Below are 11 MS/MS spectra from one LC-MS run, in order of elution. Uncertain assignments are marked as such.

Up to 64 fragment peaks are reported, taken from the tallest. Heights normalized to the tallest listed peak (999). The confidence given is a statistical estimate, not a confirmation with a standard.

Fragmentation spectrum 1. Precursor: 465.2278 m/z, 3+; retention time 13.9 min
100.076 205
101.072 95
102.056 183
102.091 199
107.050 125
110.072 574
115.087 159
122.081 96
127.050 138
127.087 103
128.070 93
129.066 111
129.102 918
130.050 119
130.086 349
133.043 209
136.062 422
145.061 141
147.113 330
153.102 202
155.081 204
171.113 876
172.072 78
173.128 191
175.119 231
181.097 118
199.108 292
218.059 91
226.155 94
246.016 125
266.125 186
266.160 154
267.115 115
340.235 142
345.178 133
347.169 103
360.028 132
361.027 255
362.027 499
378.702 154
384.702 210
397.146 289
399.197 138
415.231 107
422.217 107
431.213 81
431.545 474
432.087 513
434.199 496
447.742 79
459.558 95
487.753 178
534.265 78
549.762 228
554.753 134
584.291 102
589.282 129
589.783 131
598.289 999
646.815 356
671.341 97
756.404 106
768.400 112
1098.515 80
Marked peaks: y1 +R = 175.119, y3 +GD = 347.169, y4 +S = 434.199, y7 +PPK = 756.404, y7^2 = 378.702, y11 = 1098.515, y11^2 = 549.762, y12^2 +P = 598.289, y12^3 = 399.197, y13^2 +P = 646.815, y13^3 = 431.545, b2 +TP = 199.108, y12-18^2 = 589.282, b2-18 = 181.097, a2 = 171.113, immonium E = 102.056, y12-18^2 iso1 = 589.783
Proposed peptides:
1. TPPS[-18.0106]SGEPPKSGDR 30%
2. TPPSS[-18.0106]GEPPKSGDR 30%
3. TPPSSGE[-18.0106]PPKSGDR 30%
Localization is not certain.

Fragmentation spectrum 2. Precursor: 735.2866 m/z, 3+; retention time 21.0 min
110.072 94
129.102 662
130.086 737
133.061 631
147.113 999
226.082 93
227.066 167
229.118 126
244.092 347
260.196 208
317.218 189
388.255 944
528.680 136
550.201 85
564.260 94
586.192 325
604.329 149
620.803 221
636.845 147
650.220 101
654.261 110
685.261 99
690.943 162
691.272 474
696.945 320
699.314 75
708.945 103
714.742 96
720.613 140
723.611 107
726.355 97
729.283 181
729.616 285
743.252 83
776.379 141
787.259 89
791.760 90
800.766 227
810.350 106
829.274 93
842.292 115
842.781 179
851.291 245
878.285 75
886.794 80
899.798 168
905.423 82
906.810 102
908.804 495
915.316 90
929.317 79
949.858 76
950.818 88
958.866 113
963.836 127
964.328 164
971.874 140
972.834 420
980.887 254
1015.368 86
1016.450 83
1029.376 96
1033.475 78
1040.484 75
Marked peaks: y1 +K = 147.113, y2 +L = 260.196, y3 +G = 317.218, y4 +A = 388.255, y6 +TD = 604.329, y8 +GD = 776.379, y9 +E = 905.423, y10 +Q = 1033.475, y18^2 = 980.887, y18^3 = 654.261, y19^3 +Q = 696.945, b2 +DQ = 244.092, b10^2 = 586.192, b11^2 +Q = 650.220, b12^2 +E = 714.742, b13^2 +G = 743.252, b14^2 +D = 800.766, b15^2 +T = 851.291, b16^2 +D = 908.804, b18^2 +AG = 972.834, b19^2 +L = 1029.376, y1-18 = 129.102, y1-17 = 130.086, y10-17 = 1016.450, y18-18^2 = 971.874, b2-18 = 226.082, b2-17 = 227.066, b14-18^2 = 791.760, b15-18^2 = 842.292, b15-17^2 = 842.781, b16-18^2 = 899.798, b18-18^2 = 963.836, b18-17^2 = 964.328, p-18^3 = 729.283, p-17^3 = 729.616, immonium H = 110.072
Proposed peptides:
1. DQGGYTMHQDQEGDTDAGLK, carrying a calcium ion in place of two protons (+37.947 Da) at an undetermined site 90%

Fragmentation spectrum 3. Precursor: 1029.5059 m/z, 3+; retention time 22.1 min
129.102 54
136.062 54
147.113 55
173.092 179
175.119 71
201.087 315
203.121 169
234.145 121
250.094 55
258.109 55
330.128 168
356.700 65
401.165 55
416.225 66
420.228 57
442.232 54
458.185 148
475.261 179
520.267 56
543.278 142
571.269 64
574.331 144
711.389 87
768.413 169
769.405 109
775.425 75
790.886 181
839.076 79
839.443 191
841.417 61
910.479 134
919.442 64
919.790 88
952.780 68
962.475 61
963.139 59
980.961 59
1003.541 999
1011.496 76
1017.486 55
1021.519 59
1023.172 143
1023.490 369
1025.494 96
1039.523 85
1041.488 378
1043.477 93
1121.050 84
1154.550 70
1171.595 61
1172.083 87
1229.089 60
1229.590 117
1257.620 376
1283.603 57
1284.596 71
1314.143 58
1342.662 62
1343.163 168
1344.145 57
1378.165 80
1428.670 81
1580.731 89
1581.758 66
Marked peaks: y1 +K = 147.113, y2 +S = 234.145, y21^2 = 1121.050, y22^2 +T = 1171.595, y23^2 +D = 1229.089, y24^2 +G = 1257.620, y25^2 +I = 1314.143, y26^2 +G = 1342.662, y27^2 +A = 1378.165, b2 +AE = 201.087, b3 +E = 330.128, b4 +A = 401.165, b5 +G = 458.185, b6 +I = 571.269, y1-18 = 129.102, a2 = 173.092, a6 = 543.278, p-17^3 = 1023.172, int(EAG) = 258.109, y23^2 iso1 = 1229.590, y26^2 iso1 = 1343.163
Proposed peptides:
1. AEEAGIGDTPSLEDEAAGHVTQARMVSKSK picked at isotope +2 90%
Mods: none
Cleavages seen: 10 of 29
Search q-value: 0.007

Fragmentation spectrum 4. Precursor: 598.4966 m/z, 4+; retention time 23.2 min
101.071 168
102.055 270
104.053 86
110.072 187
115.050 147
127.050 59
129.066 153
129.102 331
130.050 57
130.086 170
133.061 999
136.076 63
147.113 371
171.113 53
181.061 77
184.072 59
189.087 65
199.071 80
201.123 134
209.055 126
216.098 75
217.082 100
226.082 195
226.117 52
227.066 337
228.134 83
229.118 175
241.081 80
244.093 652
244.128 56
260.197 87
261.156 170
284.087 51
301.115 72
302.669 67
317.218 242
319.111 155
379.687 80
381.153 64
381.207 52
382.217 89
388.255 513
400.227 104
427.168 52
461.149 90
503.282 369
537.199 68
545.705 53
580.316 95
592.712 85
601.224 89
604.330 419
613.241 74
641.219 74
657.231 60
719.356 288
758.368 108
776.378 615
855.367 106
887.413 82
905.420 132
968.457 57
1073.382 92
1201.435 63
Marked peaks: y1 +K = 147.113, y2 +L = 260.197, y3 +G = 317.218, y4 +A = 388.255, y5 +D = 503.282, y6 +T = 604.330, y6^2 = 302.669, y7 +D = 719.356, y8 +G = 776.378, y9 +E = 905.420, b2 +KD = 244.128, y1-18 = 129.102, y1-17 = 130.086, y8-18 = 758.368, y8-18^2 = 379.687, y9-18 = 887.413, b2-18 = 226.117, int(DAG) = 244.093, int(DQG) = 301.115, int(HQD) = 381.153, immonium Q = 101.071, immonium E = 102.055, immonium M = 104.053, immonium H = 110.072, immonium Y = 136.076
Proposed peptides:
1. KDQGGYT[+79.9663]M[+15.9949]HQDQEGDTDAGLK picked at isotope +1 70%
2. KDQGGY[+79.9663]TM[+15.9949]HQDQEGDTDAGLK picked at isotope +1 25%
Localization is not certain.

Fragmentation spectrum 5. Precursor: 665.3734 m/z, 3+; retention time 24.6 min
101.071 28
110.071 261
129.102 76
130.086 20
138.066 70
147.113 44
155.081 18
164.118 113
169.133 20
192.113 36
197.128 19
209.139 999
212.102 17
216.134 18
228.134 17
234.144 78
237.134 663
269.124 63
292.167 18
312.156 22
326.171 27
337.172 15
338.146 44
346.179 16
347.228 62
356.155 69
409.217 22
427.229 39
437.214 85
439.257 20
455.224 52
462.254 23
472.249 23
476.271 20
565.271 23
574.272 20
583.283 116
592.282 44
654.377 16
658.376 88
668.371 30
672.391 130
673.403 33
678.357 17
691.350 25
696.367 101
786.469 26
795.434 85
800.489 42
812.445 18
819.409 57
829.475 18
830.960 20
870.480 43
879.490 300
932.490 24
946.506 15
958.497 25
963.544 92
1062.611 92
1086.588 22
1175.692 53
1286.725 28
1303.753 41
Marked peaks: no assignments
Proposed peptides: no confident match

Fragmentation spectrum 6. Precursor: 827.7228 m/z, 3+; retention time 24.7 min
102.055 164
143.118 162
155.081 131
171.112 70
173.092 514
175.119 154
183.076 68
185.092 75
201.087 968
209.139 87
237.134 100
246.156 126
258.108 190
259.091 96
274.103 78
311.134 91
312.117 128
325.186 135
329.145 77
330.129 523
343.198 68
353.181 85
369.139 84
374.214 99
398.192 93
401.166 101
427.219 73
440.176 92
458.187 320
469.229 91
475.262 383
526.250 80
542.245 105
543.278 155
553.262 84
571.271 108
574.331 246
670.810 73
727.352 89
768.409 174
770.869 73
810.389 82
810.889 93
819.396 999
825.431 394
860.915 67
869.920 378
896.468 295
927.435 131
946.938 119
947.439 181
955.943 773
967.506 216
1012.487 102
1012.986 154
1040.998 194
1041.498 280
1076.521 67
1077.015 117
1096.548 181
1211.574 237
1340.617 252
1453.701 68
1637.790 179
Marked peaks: y1 +R = 175.119, y2 +A = 246.156, y3 +Q = 374.214, y4 +T = 475.262, y5 +V = 574.331, y6 +H[+57.0215] = 768.409, y7 +G = 825.431, y8 +A = 896.468, y9 +A = 967.506, y10 +E = 1096.548, y11 +D = 1211.574, y12 +E = 1340.617, y12^2 = 670.810, y13 +L = 1453.701, y13^2 = 727.352, y14^2 +S = 770.869, y15 +P = 1637.790, y15^2 = 819.396, y16^2 +T = 869.920, y17^2 +D = 927.435, y18^2 +G = 955.943, y19^2 +I = 1012.487, y20^2 +G = 1040.998, y21^2 +A = 1076.521, b2 +AE = 201.087, b3 +E = 330.129, b4 +A = 401.166, b5 +G = 458.187, b6 +I = 571.271, y15-18^2 = 810.389, y15-17^2 = 810.889, y16-18^2 = 860.915, y18-18^2 = 946.938, y18-17^2 = 947.439, b2-18 = 183.076, b3-18 = 312.117, b5-18 = 440.176, b6-18 = 553.262, a2 = 173.092, a6 = 543.278, int(GI-28) = 143.118, int(GI) = 171.112, int(PS) = 185.092, int(EAG) = 258.108, int(EE) = 259.091, int(GDT) = 274.103, int(EAAG) = 329.145, int(PSLE) = 427.219, int(PSLED) = 542.245, immonium E = 102.055, y19^2 iso1 = 1012.986, y20^2 iso1 = 1041.498, y21^2 iso1 = 1077.015
Proposed peptides:
1. AEEAGIGDTPSLEDEAAGH[+57.0215]VTQAR 90%
Mods: carbamidomethylation on H19
Cleavages seen: 22 of 23
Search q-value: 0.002

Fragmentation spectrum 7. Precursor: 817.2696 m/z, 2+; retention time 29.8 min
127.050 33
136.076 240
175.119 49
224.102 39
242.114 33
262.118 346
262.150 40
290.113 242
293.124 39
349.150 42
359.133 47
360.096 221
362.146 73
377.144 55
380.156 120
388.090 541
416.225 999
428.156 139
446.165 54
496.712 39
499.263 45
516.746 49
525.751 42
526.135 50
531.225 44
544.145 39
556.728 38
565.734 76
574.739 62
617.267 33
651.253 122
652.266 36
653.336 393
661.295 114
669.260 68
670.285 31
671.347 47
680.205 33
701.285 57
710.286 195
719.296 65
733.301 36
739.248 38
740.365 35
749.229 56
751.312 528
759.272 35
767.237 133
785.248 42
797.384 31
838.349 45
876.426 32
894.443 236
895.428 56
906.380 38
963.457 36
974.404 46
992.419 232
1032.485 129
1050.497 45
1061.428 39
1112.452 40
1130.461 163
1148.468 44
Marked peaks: y1 +R = 175.119, y2 +S = 262.150, y4 +PG = 416.225, y7 +PGT[+79.9663] = 751.312, y8 +S = 838.349, y10 +PG = 992.419, y10^2 = 496.712, b3 +S[+79.9663]GY = 388.090, y5-98 = 499.263, y7-98 = 653.336, y7-18 = 733.301, y8-98 = 740.365, y9-98 = 797.384, y10-98 = 894.443, y10-18 = 974.404, y11-98^2 = 531.225, y12-98 = 1148.468, y12-98^2 = 574.739, b2-98 = 127.050, b3-98 = 290.113, b4-98 = 377.144, b5-98 = 544.145, b8-98 = 785.248, a3 = 360.096, int(PGS-18) = 224.102, int(PGS) = 242.114, immonium Y = 136.076
Proposed peptides:
1. S[+79.9663]GYSS[+79.9663]PGSPGT[+79.9663]PGSR 95%
Mods: phosphorylation on S1, phosphorylation on S5 and phosphorylation on T11
Cleavages seen: 7 of 14
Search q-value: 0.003

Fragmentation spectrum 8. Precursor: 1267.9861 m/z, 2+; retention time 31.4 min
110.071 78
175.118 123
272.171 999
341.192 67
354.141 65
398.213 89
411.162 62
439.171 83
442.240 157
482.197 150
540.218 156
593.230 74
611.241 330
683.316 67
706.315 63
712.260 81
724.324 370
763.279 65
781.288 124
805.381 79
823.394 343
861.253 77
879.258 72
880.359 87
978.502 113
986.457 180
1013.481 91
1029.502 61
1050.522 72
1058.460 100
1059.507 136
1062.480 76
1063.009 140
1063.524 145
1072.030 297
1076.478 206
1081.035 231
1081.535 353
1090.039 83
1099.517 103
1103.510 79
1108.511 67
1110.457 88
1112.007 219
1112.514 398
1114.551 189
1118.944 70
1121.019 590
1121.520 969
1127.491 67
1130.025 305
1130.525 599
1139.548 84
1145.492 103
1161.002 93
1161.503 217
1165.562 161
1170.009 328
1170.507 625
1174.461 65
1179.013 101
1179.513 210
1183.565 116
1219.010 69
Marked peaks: no assignments
Proposed peptides: none found

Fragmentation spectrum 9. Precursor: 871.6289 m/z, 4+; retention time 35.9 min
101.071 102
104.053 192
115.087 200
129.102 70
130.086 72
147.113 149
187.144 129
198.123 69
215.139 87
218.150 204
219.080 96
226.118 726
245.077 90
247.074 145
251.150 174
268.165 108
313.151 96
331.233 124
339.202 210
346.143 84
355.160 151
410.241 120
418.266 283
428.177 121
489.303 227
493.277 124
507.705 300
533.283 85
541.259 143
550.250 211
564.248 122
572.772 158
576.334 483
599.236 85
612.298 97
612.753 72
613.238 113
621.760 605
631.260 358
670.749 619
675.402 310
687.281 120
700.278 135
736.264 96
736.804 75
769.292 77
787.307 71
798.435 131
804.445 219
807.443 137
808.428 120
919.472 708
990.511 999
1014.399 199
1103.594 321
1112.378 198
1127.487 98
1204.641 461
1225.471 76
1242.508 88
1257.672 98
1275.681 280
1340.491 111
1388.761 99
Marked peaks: y1 +K = 147.113, y2 +A = 218.150, y3 +L = 331.233, y4 +S = 418.266, y5 +A = 489.303, y6 +S = 576.334, y7 +V = 675.402, y8 +E = 804.445, y9 +D = 919.472, y10 +A = 990.511, y11 +L = 1103.594, y12 +T = 1204.641, y13 +A = 1275.681, y14 +L = 1388.761, y16^2 +PQ = 807.443, b2 +HL = 251.150, b5 +S[+79.9663]NV = 631.260, y1-18 = 129.102, y1-17 = 130.086, y13-18 = 1257.672, y16-18^2 = 798.435, b5-98 = 533.283, b6-98 = 700.278, b7-98 = 787.307, b10-98 = 1112.378, b11-98 = 1225.471, b12-98 = 1340.491, b12-98^2 = 670.749, b13-98^2 = 736.264, int(TL-28) = 187.144, int(PQ-28) = 198.123, int(TL) = 215.139, int(DM-28) = 219.080, int(PQ) = 226.118, int(DE) = 245.077, int(DM) = 247.074, int(SPQ) = 313.151, int(PQL) = 339.202, int(DMV) = 346.143, int(PQLA) = 410.241, int(DSPQ) = 428.177, immonium Q = 101.071, immonium M = 104.053
Proposed peptides:
1. HLS[+79.9663]NVS[+79.9663]ST[+79.9663]GSIDMVDSPQLATLADEVSASLAK 35%
2. HLS[+79.9663]NVS[+79.9663]STGS[+79.9663]IDMVDSPQLATLADEVSASLAK 15%
3. HLS[+79.9663]NVSS[+79.9663]T[+79.9663]GSIDMVDSPQLATLADEVSASLAK 15%
4. HLS[+79.9663]NVS[+79.9663]S[+79.9663]TGSIDMVDSPQLATLADEVSASLAK 10%
Localization is not certain.

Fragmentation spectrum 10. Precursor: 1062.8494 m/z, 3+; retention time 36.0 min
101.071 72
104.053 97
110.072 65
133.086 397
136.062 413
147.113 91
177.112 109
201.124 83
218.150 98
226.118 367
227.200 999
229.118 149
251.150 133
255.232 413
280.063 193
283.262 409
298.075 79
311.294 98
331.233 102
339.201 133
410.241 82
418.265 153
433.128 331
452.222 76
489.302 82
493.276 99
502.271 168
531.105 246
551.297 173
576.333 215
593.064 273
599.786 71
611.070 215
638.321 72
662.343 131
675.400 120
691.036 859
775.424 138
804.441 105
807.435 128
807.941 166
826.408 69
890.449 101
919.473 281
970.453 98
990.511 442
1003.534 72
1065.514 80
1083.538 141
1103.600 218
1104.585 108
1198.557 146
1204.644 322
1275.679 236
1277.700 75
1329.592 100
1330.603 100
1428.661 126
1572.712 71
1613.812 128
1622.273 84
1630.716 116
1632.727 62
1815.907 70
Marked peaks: y1 +K = 147.113, y2 +A = 218.150, y3 +L = 331.233, y4 +S = 418.265, y5 +A = 489.302, y6 +S = 576.333, y7 +V = 675.400, y8 +E = 804.441, y9 +D = 919.473, y10 +A = 990.511, y11 +L = 1103.600, y12 +T = 1204.644, y13 +A = 1275.679, y16^2 +PQL = 807.435, y18 +DS = 1815.907, b2 +LS = 201.124, b16-98 = 1572.712, int(PQL) = 339.201, int(PQLA) = 410.241, immonium Q = 101.071, immonium M = 104.053, y16^2 iso1 = 807.941
Proposed peptides:
1. LSNVS[+79.9663]STGSIDMVDSPQLATLADEVSASLAK 30%
2. LSNVSS[+79.9663]TGSIDMVDSPQLATLADEVSASLAK 20%
3. LSNVSST[+79.9663]GSIDMVDSPQLATLADEVSASLAK 10%
4. LSNVSSTGS[+79.9663]IDMVDSPQLATLADEVSASLAK 10%
Localization is not certain.

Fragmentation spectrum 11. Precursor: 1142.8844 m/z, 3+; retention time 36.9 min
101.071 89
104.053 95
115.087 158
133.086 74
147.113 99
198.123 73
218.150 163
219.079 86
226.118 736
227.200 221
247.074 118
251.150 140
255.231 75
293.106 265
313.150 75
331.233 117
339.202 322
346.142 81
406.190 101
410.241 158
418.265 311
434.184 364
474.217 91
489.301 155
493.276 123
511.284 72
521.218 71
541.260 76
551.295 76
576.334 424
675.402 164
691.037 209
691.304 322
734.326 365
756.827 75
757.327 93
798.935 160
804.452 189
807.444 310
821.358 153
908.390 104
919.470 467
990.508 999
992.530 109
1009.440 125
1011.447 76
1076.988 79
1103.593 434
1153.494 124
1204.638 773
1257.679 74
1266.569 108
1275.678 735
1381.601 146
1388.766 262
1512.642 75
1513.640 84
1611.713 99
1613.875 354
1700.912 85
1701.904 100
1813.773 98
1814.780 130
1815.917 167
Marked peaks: y1 +K = 147.113, y9 = 1103.593, immonium Q = 101.071, immonium M = 104.053
Proposed peptides:
1. YWILPQC[+57.0215]GGIFVEGMESGEGLEEIAKEKEK 50%
2. VYQMILEC[+57.0215]GGSSGTSREKGPEGVSPSQAHLHK 5%
Different peptides fit this precursor.

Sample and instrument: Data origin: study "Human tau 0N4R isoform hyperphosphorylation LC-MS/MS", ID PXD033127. Species sampled: Homo sapiens. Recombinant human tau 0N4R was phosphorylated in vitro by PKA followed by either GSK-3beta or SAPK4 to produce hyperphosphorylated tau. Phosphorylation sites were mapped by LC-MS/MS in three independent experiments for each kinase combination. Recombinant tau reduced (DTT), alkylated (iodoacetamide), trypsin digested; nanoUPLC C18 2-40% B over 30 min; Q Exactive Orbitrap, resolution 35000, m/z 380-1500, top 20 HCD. Sample details: material: recombinant tau 0N4R protein; genotype: wild type tau; treatment: PKA then GSK-3beta phosphorylation. Enzyme: trypsin. The instrument in this experiment was Q Exactive.